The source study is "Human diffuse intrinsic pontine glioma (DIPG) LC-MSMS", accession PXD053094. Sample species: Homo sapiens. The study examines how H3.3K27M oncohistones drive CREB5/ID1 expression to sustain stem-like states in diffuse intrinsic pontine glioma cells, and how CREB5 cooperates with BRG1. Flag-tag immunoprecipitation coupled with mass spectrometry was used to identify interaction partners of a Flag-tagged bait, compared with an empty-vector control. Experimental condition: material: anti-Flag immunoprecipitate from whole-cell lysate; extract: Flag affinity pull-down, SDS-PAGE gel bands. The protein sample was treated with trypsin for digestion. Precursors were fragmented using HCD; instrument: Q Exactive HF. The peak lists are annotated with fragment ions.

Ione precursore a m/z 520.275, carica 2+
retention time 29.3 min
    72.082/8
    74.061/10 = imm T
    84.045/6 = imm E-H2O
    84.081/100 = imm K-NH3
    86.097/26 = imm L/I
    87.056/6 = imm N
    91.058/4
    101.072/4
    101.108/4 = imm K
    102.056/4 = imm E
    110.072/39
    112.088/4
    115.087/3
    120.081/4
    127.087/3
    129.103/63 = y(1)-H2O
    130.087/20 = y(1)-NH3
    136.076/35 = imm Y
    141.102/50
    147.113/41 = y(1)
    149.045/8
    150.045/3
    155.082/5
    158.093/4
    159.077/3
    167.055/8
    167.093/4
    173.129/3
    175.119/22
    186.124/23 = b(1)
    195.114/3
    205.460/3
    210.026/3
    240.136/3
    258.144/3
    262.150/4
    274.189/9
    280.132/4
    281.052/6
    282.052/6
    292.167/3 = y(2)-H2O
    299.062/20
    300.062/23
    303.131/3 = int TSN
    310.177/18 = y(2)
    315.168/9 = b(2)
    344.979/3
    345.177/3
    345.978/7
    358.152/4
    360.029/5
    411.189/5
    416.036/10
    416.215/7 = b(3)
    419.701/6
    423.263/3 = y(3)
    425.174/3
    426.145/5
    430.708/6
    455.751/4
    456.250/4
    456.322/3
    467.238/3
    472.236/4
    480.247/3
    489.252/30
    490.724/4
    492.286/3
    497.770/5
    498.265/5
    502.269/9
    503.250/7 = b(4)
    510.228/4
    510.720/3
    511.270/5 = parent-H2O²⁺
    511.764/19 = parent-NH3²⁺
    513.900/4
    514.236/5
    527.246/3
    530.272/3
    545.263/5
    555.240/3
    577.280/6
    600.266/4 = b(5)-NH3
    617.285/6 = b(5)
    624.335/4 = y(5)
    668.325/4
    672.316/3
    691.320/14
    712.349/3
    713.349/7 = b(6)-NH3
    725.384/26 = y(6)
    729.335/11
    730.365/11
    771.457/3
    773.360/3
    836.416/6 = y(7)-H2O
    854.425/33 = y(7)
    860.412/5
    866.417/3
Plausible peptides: {"[Carbamidomethyl]-KETSNLYK": 0.55, "K[Carbamidomethyl]ETSNLYK": 0.30}
The fragments leave the site open.